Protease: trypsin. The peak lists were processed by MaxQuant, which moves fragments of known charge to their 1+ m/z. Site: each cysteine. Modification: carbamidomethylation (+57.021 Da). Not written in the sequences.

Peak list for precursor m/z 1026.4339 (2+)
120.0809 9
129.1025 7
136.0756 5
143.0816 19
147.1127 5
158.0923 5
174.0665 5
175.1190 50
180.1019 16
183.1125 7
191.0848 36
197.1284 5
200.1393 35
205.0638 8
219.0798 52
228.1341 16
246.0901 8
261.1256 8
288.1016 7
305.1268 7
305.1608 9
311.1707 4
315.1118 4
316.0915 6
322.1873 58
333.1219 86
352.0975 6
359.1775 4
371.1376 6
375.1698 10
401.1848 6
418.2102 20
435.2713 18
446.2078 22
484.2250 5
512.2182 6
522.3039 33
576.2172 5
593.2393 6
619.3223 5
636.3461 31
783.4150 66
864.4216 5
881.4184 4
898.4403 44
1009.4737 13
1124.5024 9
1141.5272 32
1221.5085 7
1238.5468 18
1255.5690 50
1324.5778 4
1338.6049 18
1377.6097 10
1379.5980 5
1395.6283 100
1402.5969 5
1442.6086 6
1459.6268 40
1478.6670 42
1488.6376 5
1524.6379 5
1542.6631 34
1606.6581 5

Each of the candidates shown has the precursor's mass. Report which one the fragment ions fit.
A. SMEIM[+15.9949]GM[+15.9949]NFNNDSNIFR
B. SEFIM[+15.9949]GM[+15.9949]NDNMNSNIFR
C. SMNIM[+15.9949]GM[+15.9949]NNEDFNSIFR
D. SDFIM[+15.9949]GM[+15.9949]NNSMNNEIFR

The peptide is SMNIM[+15.9949]GM[+15.9949]NNEDFNSIFR (C). b and y ions matched to peaks: 5 for A, 5 for B, 16 for C and 6 for D.

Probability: 0.99
Peak annotations: immonium F (120.0809); y1-NH3 (158.0923); y1 (175.1190); a2 (191.0848); internal-NI-CO (200.1393); internal-M[+15.9949]G (205.0638); b2 (219.0798); internal-NI (228.1341); internal-MN (246.0901); internal-IM[+15.9949] (261.1256); a3 (305.1268); y2-NH3 (305.1608); b3-H2O (315.1118); y2 (322.1873); b3 (333.1219); internal-M[+15.9949]GM[+15.9949] (352.0975); internal-MNI (359.1775); internal-NIM[+15.9949] (375.1698); a4 (418.2102); y3 (435.2713); b4 (446.2078); y4 (522.3039); b5-NH3 (576.2172); b5 (593.2393); y5-NH3 (619.3223); y5 (636.3461); y6 (783.4150); y7-NH3 (881.4184); y7 (898.4403); y8-H2O (1009.4737); y9-NH3 (1124.5024); y9 (1141.5272); y10-NH3 (1238.5468); y10 (1255.5690); y11-CH4SO (1338.6049); y12-CH4SO (1395.6283); y11 (1402.5969); y12-NH3 (1442.6086); y12 (1459.6268); y13-CH4SO (1542.6631); y13 (1606.6581)